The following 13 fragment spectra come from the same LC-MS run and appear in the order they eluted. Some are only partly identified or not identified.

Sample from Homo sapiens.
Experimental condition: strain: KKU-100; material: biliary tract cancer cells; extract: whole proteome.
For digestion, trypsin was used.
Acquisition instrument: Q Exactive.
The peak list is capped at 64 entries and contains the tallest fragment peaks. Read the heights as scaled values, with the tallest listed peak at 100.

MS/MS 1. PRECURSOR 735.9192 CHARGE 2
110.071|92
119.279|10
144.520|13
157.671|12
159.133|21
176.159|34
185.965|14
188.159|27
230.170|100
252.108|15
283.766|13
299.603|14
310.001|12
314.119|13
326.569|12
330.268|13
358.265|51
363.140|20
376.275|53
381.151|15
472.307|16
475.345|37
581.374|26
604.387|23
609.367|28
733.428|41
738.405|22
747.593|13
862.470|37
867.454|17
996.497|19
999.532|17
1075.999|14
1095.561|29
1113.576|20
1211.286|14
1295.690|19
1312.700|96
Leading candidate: [TMT6plex]-KNHEEEVK[TMT6plex] (55%); alternatively K[TMT6plex]NHEEEVK[TMT6plex] (40%)
Too few site-determining ions to place the modification firmly.
Protein: Keratin, type I cytoskeletal 18 (KRT18, P05783) | Neutral mass: 1469.824 Da
Assigned peaks (top candidate):
110.071: immonium H
230.170: whole tag
252.108: internal-NH
330.268: a1
358.265: b1
363.140: internal-NHE-18
376.275: y1
381.151: internal-NHE
472.307: b2
475.345: y2
581.374: a3
604.387: y3
609.367: b3
733.428: y4
738.405: b4
862.470: y5
867.454: b5
996.497: b6
999.532: y6
1095.561: b7
1113.576: y7

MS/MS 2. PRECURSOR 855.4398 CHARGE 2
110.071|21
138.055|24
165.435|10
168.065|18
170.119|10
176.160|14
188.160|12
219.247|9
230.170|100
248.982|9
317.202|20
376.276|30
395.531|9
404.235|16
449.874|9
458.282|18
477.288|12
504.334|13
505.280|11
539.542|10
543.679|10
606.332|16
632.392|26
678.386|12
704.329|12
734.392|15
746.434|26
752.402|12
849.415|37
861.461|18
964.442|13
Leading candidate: [TMT6plex]-SSTTQN[Deamidated]N[Deamidated]NQQK[TMT6plex] (98%)
Modified residues: a TMT 6/10/11-plex tag on the N-terminus, deamidation on N6, deamidation on N7 and a TMT 6/10/11-plex tag on K11 | Molecular formula: C63[13C]8H118N18[15N]2O28 | Monoisotopic mass: 1708.8634 Da | Share of listed intensity explained: 62% | Protein: CCR4-NOT transcription complex subunit 2 (CNOT2, Q9NZN8) | Neutral mass: 1708.865 Da
Assigned peaks:
230.170: whole tag
317.202: b1
376.276: y1
404.235: b2
477.288: a3
504.334: y2
505.280: b3
606.332: b4
632.392: y3
734.392: b5
746.434: y4
849.415: b6
861.461: y5
964.442: b7

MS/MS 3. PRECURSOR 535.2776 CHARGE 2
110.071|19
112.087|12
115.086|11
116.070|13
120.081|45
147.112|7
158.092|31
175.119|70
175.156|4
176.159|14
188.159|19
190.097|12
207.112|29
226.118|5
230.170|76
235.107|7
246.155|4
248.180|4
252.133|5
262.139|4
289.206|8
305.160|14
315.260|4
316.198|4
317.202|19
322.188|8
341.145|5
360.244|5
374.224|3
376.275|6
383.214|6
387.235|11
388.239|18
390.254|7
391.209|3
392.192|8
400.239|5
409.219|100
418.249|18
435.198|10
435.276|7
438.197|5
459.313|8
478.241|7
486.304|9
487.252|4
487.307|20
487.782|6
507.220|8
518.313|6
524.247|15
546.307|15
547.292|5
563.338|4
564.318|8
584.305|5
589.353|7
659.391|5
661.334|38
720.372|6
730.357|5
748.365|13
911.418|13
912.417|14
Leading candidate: [TMT6plex]-STQN[Deamidated]SFR (99%)
Modified residues: a TMT 6/10/11-plex tag on the N-terminus and deamidation on N4 | Molecular formula: C42[13C]4H73N12[15N]O16 | Monoisotopic mass: 1068.5403 Da | Share of listed intensity explained: 64% | Protein: ATP-dependent DNA helicase Q1 (RECQL, P46063) | Neutral mass: 1068.541 Da
Assigned peaks:
112.087: immonium R-17
120.081: immonium F
158.092: y1-17
175.119: y1
207.112: internal-SF-28
230.170: whole tag
235.107: internal-SF
289.206: a1
305.160: y2-17
317.202: b1
322.188: y2
390.254: a2
391.209: y3-18
392.192: y3-17
400.239: b2-18
409.219: y3
418.249: b2
507.220: y4-17
518.313: a3
524.247: y4
546.307: b3
661.334: b4
720.372: a5
730.357: b5-18
748.365: b5

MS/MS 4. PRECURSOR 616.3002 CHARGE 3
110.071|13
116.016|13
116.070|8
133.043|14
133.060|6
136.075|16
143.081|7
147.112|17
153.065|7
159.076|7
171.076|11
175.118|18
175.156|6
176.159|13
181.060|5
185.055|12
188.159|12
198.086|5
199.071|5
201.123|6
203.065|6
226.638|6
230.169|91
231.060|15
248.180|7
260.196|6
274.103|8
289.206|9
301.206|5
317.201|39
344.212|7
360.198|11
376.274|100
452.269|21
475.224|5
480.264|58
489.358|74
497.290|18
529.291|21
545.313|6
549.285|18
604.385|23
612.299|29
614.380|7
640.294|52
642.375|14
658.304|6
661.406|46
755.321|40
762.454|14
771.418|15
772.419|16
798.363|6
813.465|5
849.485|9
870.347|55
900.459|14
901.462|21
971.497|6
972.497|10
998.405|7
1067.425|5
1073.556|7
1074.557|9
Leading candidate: [TMT6plex]-SYC[Carbamidomethyl]N[Deamidated]DQSTGDIK[TMT6plex] (99%)
Modified residues: a TMT 6/10/11-plex tag on the N-terminus, carbamidomethylation on C3, deamidation on N4 and a TMT 6/10/11-plex tag on K12 | Molecular formula: C71[13C]8H125N17[15N]2O29S | Monoisotopic mass: 1845.8820 Da | Share of listed intensity explained: 65% | Protein: Hypoxanthine-guanine phosphoribosyltransferase (HPRT1, P00492) | Neutral mass: 1845.879 Da
Assigned peaks:
133.043: immonium C(cam)
136.075: immonium Y
159.076: internal-TG
203.065: internal-N[Deamidated]D-28
230.169: whole tag
231.060: internal-N[Deamidated]D
274.103: internal-TGD
289.206: a1
317.201: b1
376.274: y1
452.269: a2
480.264: b2
489.358: y2
604.385: y3
612.299: a3
640.294: b3
661.406: y4
755.321: b4
762.454: y5
849.485: y6
870.347: b5
998.405: b6
1067.425: b7-18
1074.557: y8-18

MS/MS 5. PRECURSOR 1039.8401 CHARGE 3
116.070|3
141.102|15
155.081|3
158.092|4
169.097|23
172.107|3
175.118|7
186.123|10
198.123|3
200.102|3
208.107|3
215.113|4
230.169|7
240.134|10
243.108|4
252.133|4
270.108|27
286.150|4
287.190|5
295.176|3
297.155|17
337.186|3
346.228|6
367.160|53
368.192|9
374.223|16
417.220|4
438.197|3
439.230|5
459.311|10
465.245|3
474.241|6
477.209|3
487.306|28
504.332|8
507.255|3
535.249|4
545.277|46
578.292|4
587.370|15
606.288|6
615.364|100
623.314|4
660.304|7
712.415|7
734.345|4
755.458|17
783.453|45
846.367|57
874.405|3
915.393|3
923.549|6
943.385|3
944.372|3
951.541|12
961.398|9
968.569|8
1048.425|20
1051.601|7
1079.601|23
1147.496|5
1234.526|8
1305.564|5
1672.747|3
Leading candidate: [TMT6plex]-GSLQPAPAQPPGDPAAQASVSN[Deamidated]GEDAGGGAGR (99%)
Modified residues: a TMT 6/10/11-plex tag on the N-terminus and deamidation on N22 | Molecular formula: C126[13C]4H206N39[15N]O49 | Monoisotopic mass: 3116.4962 Da | Share of listed intensity explained: 91% | Protein: Ubiquitin domain-containing protein UBFD1 (UBFD1, O14562) | Neutral mass: 3116.498 Da
Assigned peaks:
141.102: internal-PA-28
155.081: internal-PG
158.092: y1-17
169.097: internal-PA
172.107: internal-AQ-28
175.118: y1
200.102: internal-AQ
215.113: y2-17
230.169: whole tag
240.134: internal-APA
243.108: internal-AGGG
252.133: internal-PPG
270.108: internal-PGD
286.150: y3-17
287.190: b1
297.155: internal-QPA
337.186: internal-PAPA
346.228: a2
367.160: internal-PPGD
368.192: internal-APAQ
374.223: b2
417.220: y5
438.197: internal-PGDPA
439.230: internal-PAAQA
459.311: a3
465.245: internal-PAPAQ
474.241: y6
487.306: b3
535.249: internal-PPGDPA
545.277: y7
587.370: a4
615.364: b4
660.304: y8
712.415: b5
755.458: a6
783.453: b6
846.367: y10
923.549: a8
943.385: y11-18
944.372: y11-17
951.541: b8
961.398: y11
1048.425: y12
1051.601: a9
1079.601: b9
1147.496: y13
1234.526: y14
1305.564: y15
1672.747: y19

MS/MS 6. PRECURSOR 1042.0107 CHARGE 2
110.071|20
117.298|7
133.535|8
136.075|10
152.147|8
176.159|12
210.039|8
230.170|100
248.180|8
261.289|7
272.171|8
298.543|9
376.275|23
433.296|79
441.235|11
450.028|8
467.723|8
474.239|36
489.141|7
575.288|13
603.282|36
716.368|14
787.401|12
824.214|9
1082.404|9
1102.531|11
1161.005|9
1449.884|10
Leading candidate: [TMT6plex]-EDEIATMEC[Carbamidomethyl]INN[Deamidated]GK[TMT6plex] (80%); alternatively anything else (20%)
Neutral mass: 2082.007 Da
Assigned peaks:
230.170: whole tag
376.275: y1
433.296: y2
474.239: b2
575.288: a3
603.282: b3
716.368: b4
787.401: b5

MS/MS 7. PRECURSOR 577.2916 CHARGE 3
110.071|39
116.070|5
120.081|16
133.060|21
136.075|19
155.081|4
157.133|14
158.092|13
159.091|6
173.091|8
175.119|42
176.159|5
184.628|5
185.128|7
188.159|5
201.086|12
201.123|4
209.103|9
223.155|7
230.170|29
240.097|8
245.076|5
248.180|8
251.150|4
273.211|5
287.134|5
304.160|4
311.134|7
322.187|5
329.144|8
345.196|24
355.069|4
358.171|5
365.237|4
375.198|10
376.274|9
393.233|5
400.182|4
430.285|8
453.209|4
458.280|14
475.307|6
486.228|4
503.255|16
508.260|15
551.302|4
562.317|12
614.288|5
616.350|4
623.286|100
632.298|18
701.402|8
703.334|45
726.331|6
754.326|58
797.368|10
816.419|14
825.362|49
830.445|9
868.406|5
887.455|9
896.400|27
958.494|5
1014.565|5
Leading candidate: DIK[TMT6plex]DEIAHISDMN (45%); alternatively anything else (55%)
Neutral mass: 1728.853 Da
Assigned peaks:
110.071: immonium H
133.060: y1
201.123: a2
230.170: whole tag
701.402: b4
830.445: b5
1014.565: b7

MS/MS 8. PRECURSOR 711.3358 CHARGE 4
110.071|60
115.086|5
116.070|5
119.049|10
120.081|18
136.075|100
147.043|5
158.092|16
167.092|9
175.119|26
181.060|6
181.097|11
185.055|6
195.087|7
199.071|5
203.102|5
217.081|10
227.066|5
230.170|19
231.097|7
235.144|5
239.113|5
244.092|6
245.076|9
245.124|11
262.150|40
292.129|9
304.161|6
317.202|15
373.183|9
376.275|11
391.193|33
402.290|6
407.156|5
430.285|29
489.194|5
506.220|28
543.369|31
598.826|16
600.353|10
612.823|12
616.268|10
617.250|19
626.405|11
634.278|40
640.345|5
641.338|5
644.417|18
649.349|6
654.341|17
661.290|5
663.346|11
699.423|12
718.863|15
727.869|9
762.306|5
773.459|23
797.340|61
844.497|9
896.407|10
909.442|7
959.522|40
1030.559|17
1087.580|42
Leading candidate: [TMT6plex]-SLLTEADAGHTEFTDEVYQN[Deamidated]ESR (99%)
Modified residues: a TMT 6/10/11-plex tag on the N-terminus and deamidation on N20 | Molecular formula: C118[13C]4H185N30[15N]O47 | Monoisotopic mass: 2841.3144 Da | Share of listed intensity explained: 87% | Protein: Myoferlin (MYOF, Q9NZM1) | Neutral mass: 2841.314 Da
Assigned peaks:
110.071: immonium H
120.081: immonium F
136.075: immonium Y
158.092: y1-17
167.092: internal-GH-28
175.119: y1
195.087: internal-GH
199.071: internal-TD-18
203.102: internal-TE-28
217.081: internal-TD
227.066: internal-DE-18
230.170: whole tag
231.097: internal-TE
239.113: internal-HT
244.092: internal-QN[Deamidated]
245.076: internal-DE
245.124: y2-17
262.150: y2
292.129: internal-YQ
317.202: b1
373.183: y3-18
391.193: y3
402.290: a2
407.156: internal-YQN[Deamidated]
430.285: b2
489.194: y4-17
506.220: y4
543.369: b3
612.823: b10^2
616.268: y5-18
617.250: y5-17
626.405: b4-18
634.278: y5
644.417: b4
654.341: b11-18^2
663.346: b11^2
718.863: b12-18^2
727.869: b12^2
773.459: b5
797.340: y6
844.497: b6
896.407: y7
909.442: b15^2
959.522: b7
1030.559: b8
1087.580: b9

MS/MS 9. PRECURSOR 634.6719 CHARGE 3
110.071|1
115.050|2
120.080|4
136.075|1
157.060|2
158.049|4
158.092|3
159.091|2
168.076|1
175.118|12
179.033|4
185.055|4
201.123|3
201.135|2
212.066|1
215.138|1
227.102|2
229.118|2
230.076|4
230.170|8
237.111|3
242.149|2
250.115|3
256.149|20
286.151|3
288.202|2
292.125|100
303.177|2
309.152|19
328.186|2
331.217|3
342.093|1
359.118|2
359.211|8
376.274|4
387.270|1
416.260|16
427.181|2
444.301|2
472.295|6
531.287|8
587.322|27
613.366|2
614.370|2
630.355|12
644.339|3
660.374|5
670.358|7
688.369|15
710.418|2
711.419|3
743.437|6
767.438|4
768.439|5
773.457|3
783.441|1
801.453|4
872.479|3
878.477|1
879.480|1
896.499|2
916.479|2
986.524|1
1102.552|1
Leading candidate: [TMT6plex]-ELDTLN[Deamidated]NEIVDLQR (98%)
Modified residues: a TMT 6/10/11-plex tag on the N-terminus and deamidation on N6 | Molecular formula: C78[13C]4H137N20[15N]O30 | Monoisotopic mass: 1900.9945 Da | Share of listed intensity explained: 42% | Protein: Epidermal growth factor receptor substrate 15 (EPS15, P42566) | Neutral mass: 1900.994 Da
Assigned peaks:
158.092: y1-17
175.118: y1
230.170: whole tag
286.151: y2-17
303.177: y2
328.186: internal-IVD
331.217: a1
359.118: internal-N[Deamidated]NE
359.211: b1
416.260: y3
444.301: a2
472.295: b2
531.287: y4
587.322: b3
630.355: y5
660.374: a4
670.358: b4-18
688.369: b4
743.437: y6
773.457: a5
783.441: b5-18
801.453: b5
872.479: y7
916.479: b6
986.524: y8

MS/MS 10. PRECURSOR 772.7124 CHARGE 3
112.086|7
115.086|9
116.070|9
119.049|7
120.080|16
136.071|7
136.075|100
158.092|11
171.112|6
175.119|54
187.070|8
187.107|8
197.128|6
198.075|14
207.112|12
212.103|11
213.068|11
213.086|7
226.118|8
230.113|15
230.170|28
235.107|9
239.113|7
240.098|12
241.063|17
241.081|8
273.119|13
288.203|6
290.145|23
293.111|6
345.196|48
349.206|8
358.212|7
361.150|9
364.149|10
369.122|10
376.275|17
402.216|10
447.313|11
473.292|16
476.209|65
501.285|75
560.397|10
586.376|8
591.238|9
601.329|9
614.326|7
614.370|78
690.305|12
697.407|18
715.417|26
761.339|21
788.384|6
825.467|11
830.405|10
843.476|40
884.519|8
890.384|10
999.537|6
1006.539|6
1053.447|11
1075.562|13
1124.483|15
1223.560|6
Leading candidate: [TMT6plex]-N[Deamidated]GVITQYSVAYEAVDGEDR (99%)
Modified residues: a TMT 6/10/11-plex tag on the N-terminus and deamidation on N1 | Molecular formula: C97[13C]4H155N24[15N]O37 | Monoisotopic mass: 2315.1120 Da | Share of listed intensity explained: 76% | Protein: Receptor-type tyrosine-protein phosphatase F (PTPRF, P10586) | Neutral mass: 2315.115 Da
Assigned peaks:
112.086: immonium R-17
136.075: immonium Y
158.092: y1-17
171.112: internal-VA
175.119: y1
187.070: internal-GE
187.107: internal-SV
207.112: internal-AY-28
212.103: internal-TQ-18
230.113: internal-TQ
230.170: whole tag
235.107: internal-AY
273.119: y2-17
290.145: y2
293.111: internal-YE
345.196: b1
364.149: internal-AYE
402.216: b2
473.292: a3
476.209: y4
501.285: b3
586.376: a4
591.238: y5
614.370: b4
690.305: y6
697.407: b5-18
715.417: b5
761.339: y7
825.467: b6-18
843.476: b6
890.384: y8
1006.539: b7
1053.447: y9
1075.562: b8-18
1124.483: y10
1223.560: y11

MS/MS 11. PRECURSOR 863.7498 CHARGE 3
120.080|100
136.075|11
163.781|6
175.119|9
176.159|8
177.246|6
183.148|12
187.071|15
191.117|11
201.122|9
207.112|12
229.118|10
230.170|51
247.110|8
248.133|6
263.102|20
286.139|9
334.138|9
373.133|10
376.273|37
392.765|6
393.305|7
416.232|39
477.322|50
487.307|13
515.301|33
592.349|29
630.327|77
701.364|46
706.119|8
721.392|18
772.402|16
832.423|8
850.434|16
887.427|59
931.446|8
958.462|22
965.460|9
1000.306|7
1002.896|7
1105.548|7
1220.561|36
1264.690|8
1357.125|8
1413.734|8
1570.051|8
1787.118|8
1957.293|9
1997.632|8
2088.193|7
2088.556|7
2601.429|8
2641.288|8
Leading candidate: [TMT6plex]-GEVN[Deamidated]AADAFDIGSFDEEDTK[TMT6plex] (99%)
Modified residues: a TMT 6/10/11-plex tag on the N-terminus, deamidation on N4 and a TMT 6/10/11-plex tag on K20 | Molecular formula: C106[13C]8H171N23[15N]2O43 | Monoisotopic mass: 2588.2172 Da | Share of listed intensity explained: 76% | Neutral mass: 2588.228 Da
Assigned peaks:
120.080: immonium F
187.071: internal-N[Deamidated]A
201.122: internal-EV-28
229.118: internal-EV
230.170: whole tag
263.102: internal-FD
286.139: internal-VN[Deamidated]A
334.138: internal-DAF
373.133: internal-N[Deamidated]AAD
376.273: y1
416.232: b2
477.322: y2
487.307: a3
515.301: b3
592.349: y3
630.327: b4
701.364: b5
721.392: y4
772.402: b6
832.423: y5-18
850.434: y5
887.427: b7
958.462: b8
965.460: y6
1220.561: b10

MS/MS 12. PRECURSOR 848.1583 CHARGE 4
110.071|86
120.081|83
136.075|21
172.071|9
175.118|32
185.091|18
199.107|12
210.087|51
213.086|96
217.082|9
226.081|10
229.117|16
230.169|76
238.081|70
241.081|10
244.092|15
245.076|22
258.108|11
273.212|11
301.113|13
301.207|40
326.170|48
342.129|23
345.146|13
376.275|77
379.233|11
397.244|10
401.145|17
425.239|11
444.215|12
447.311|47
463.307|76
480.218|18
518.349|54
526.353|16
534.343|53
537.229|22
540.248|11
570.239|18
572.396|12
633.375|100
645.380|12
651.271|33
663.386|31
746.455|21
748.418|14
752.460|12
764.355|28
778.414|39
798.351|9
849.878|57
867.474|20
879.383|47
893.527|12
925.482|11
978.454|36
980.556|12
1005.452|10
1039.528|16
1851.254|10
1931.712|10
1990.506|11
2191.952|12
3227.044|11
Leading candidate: APK[TMT6plex]PEDIDEEDDDVPDLVENFDEASK[TMT6plex] (99%)
Modified residues: a TMT 6/10/11-plex tag on K3 and a TMT 6/10/11-plex tag on K26 | Molecular formula: C140[13C]8H227N31[15N]2O57 | Monoisotopic mass: 3388.6088 Da | Share of listed intensity explained: 38% | Protein: Transcription factor BTF3 homolog 4 (BTF3L4, Q96K17) | Neutral mass: 3388.604 Da
Assigned peaks:
120.081: immonium F
230.169: whole tag
326.170: internal-PDL
342.129: internal-PED
376.275: y1
425.239: b6-18^2
463.307: y2
526.353: b3
534.343: y3
570.239: internal-PEDID
645.380: y4-18
663.386: y4
778.414: y5
849.878: b13^2
867.474: b6
925.482: y6
980.556: b7
1005.452: b16^2
1039.528: y7

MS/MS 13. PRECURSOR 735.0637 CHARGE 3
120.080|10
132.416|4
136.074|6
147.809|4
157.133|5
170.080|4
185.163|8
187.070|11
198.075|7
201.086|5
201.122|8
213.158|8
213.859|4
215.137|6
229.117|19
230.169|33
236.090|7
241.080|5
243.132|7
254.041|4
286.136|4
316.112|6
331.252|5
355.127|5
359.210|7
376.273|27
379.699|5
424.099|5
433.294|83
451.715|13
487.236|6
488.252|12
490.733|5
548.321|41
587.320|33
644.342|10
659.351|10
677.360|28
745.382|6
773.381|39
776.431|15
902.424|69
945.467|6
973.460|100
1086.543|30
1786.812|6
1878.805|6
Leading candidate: [TMT6plex]-EEVGEEAIVELVEN[Deamidated]GK[TMT6plex] (99%)
Modified residues: a TMT 6/10/11-plex tag on the N-terminus, deamidation on N14 and a TMT 6/10/11-plex tag on K16 | Molecular formula: C90[13C]8H161N19[15N]2O35 | Monoisotopic mass: 2202.1673 Da | Share of listed intensity explained: 85% | Protein: Myosin-9 (MYH9, P35579) | Neutral mass: 2202.169 Da
Assigned peaks:
185.163: internal-IV-28
187.070: internal-GE
201.086: internal-EA
201.122: internal-EV-28
213.158: internal-IV
215.137: internal-EL-28
229.117: internal-EV
230.169: whole tag
243.132: internal-EL
286.136: internal-EVG
316.112: internal-GEE
359.210: b1
376.273: y1
433.294: y2
488.252: b2
548.321: y3
587.320: b3
644.342: b4
659.351: y4-18
677.360: y4
745.382: a5
773.381: b5
776.431: y5
902.424: b6
945.467: a7
973.460: b7
1086.543: b8